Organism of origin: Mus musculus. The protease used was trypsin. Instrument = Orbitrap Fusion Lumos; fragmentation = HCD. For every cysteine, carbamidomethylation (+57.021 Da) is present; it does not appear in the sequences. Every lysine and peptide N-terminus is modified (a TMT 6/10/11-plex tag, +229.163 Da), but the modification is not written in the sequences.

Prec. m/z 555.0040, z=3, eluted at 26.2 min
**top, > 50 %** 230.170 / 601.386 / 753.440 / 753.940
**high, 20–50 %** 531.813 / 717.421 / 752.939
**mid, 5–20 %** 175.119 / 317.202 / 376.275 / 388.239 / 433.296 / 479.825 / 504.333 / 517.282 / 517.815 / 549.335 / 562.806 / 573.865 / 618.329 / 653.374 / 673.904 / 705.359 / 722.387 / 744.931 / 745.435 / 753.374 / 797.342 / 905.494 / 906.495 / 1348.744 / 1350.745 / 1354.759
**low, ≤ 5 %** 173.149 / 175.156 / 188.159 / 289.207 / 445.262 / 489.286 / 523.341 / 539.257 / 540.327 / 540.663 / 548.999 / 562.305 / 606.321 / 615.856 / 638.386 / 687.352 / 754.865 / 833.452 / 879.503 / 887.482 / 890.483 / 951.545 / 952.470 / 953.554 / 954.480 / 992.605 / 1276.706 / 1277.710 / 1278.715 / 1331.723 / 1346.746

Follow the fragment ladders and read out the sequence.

Neutral mass 1661.990 Da (precursor m/z 555.0040, 3+).

Reading from the C-terminal end, the y series starts at water plus a proton (19.018):
y1 376.275: +357.257 = K(+229.16)
y2 433.296: +57.021 = G
y3 504.333: +71.037 = A
y4 601.386: +97.053 = P
Intact peptide (MH+) less the final y ion: 1061.61 = an open gap

b series, read from the N-terminus, beginning at a proton (1.007):
b1 317.202: +316.195 = S with the terminal +229.16
b2 388.239: +71.037 = A
b3 517.282: +129.043 = E
b4 618.329: +101.047 = T
b5 705.359: +87.030 = S

b 705.359 plus y 601.386 differs from the neutral mass plus two protons by 357.26 = K(+229.16)

Peptide matched to the spectrum: SAETSKPAGK, computed mass 1661.992 Da.

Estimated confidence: near certain
Annotation: 230.170 is tag ion, 289.207 is a1+, 317.202 is b1+, 376.275 is y1+, 388.239 is b2+, 433.296 is y2+, 479.825 is y5++, 489.286 is a3+, 504.333 is y3+, 517.282 is b3+, 523.341 is y6++, 531.813 is b6++, 548.999 is p-H2O+++, 549.335 is p-H2O+++ iso1, 573.865 is y7++, 601.386 is y4+, 615.856 is b8++, 618.329 is b4+, 638.386 is y8++, 673.904 is y9++, 687.352 is b5-H2O+, 705.359 is b5+